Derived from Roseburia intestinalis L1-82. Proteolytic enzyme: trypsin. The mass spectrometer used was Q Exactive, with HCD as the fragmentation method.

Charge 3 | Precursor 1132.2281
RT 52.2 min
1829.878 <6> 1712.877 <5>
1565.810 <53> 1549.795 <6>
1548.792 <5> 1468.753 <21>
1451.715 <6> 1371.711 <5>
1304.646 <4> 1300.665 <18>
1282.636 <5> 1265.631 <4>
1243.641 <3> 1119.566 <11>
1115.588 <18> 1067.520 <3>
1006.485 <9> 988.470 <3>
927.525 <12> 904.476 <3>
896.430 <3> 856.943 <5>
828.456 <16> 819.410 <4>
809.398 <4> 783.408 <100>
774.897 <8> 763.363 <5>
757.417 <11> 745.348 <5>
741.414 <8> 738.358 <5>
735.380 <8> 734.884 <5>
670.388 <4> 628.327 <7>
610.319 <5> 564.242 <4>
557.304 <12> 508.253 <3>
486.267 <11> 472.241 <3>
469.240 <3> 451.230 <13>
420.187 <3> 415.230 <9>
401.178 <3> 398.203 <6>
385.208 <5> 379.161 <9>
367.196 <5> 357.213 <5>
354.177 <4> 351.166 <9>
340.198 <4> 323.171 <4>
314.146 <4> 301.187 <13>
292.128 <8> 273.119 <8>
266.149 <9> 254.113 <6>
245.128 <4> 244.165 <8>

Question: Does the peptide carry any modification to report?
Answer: None.

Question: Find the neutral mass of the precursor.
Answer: 3393.662 Da, the result of (m/z minus 1.00728) times 3.

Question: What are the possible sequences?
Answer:
* SGAYPSSISGVIYQSGQFPPAGQGMVASIAANGPK [0.99]

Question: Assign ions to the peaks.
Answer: 244.165 -> y2; 245.128 -> int(FP); 266.149 -> int(PPA); 273.119 -> int(QSG); 292.128 -> int(YQ); 301.187 -> y3; 314.146 -> int(AGQG); 323.171 -> int(PPAG); 351.166 -> a4; 354.177 -> int(PAGQ); 357.213 -> int(ISGV); 379.161 -> b4; 385.208 -> int(PSSI); 398.203 -> y4-17; 401.178 -> int(QSGQ); 415.230 -> y4; 420.187 -> int(SGQF); 451.230 -> int(PPAGQ); 469.240 -> y5-17; 472.241 -> int(PSSIS); 486.267 -> y5; 508.253 -> int(PPAGQG); 557.304 -> y6; 670.388 -> y7; 734.884 -> y16^2; 735.380 -> y16^2 iso1; 745.348 -> b8-18; 757.417 -> y8; 763.363 -> b8; 774.897 -> y17-17^2; 783.408 -> y17^2; 828.456 -> y9; 856.943 -> y18^2; 927.525 -> y10; 988.470 -> b11-18; 1006.485 -> b11; 1115.588 -> y12; 1119.566 -> b12; 1243.641 -> y13; 1282.636 -> b13; 1300.665 -> y14; 1371.711 -> y15; 1468.753 -> y16; 1548.792 -> y17-17; 1549.795 -> y17-17 iso1; 1565.810 -> y17; 1712.877 -> y18; 1829.878 -> b18

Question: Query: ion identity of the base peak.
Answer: m/z 783.408 is due to y17^2, that is, the last 17 residues (PPAGQGMVASIAANGPK), charge 2+.